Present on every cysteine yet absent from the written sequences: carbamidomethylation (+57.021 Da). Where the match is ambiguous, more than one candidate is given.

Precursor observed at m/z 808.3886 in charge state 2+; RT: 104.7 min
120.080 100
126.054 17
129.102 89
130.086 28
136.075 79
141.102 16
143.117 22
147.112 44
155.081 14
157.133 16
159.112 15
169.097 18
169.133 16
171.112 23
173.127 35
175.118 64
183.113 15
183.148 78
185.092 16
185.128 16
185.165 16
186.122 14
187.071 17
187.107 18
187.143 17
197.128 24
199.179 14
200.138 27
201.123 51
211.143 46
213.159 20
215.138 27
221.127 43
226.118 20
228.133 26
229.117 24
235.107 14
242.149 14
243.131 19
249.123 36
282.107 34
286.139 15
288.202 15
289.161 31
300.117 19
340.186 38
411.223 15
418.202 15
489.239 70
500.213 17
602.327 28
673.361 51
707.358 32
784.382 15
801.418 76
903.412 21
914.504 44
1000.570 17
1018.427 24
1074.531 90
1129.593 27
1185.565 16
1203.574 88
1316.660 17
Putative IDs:
1. DSPIQ[+0.9840]CIQAIAENR	firm
PTMs: deamidation on Q5; Molecular formula: C66H110N20O25S; Calculated mass: 1614.7672 Da; Precursor error: -2.8 ppm; Backbone bonds with an ion: 12 of 13; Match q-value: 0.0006; Protein's organism: Homo sapiens; Residues whose order the peaks leave open: D1-S2
Annotation: 175.118 = y1, 282.107 = b3-H2O, 289.161 = y2, 300.117 = b3, 340.186 = int PIQ[+0.9840], 418.202 = y3, 489.239 = y4, 500.213 = int PIQ[+0.9840]C, 602.327 = y5, 673.361 = y6, 707.358 = y12++, 801.418 = y7, 914.504 = y8, 1074.531 = y9, 1185.565 = y10-H2O, 1203.574 = y10, 1316.660 = y11

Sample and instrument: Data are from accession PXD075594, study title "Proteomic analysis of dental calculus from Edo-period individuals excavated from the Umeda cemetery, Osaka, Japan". The biological material was derived from Homo sapiens. Calculus (<10 mg) decalcified with EDTA (Tryps-IN protocol); EDTA supernatant and washed pellet fractions digested with trypsin and Lys-C, C18 StageTip cleanup; LC-MS/MS on Orbitrap Q Exactive Plus. Experimental condition: material: dental calculus (archaeological). The peptides come from proteins digested with trypsin. Peptides were fragmented with HCD and the spectra were recorded on Q Exactive Plus.